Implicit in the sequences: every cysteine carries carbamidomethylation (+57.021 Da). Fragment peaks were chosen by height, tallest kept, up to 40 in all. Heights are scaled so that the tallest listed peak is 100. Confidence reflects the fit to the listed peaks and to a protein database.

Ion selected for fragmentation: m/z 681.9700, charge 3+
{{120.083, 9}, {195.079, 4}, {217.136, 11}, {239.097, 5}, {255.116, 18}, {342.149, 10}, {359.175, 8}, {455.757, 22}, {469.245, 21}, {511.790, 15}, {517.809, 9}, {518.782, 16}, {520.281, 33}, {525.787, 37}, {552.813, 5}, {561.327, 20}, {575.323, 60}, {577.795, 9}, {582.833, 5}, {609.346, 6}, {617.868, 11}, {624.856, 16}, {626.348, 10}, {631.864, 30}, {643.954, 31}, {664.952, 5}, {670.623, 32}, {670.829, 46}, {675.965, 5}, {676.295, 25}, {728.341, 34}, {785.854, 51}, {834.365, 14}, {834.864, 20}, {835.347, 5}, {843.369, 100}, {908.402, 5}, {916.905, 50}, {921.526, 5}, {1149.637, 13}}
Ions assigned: 626.348: y5; 455.757: y8++; 520.281: y9++; 577.795: y10++; 670.829: y12++; 728.341: y13++; 785.854: y14++; 843.369: y15++; 916.905: y16++; 643.954: y17+++; 359.175: b3; 834.365: y15-H2O++; 834.864: y15-NH3++; 195.079: b2-NH3; 342.149: b3-NH3; 675.965: precursor-H2O+++; 676.295: precursor-NH3+++; 120.083: imm(F)
Top hit: NPFDDDGEDEGARPAPWR [firm, 99%]
Chemical formula: C87H122N26O32
Precursor mass error: +8.0 ppm
Protein: Synaptosomal-associated protein 29 (SNAP29, O95721)
Order not shown by the fragments: G7-E8, G11-R13, P14-R18

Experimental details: Organism of origin: Homo sapiens. The spectra were recorded with HCD fragmentation.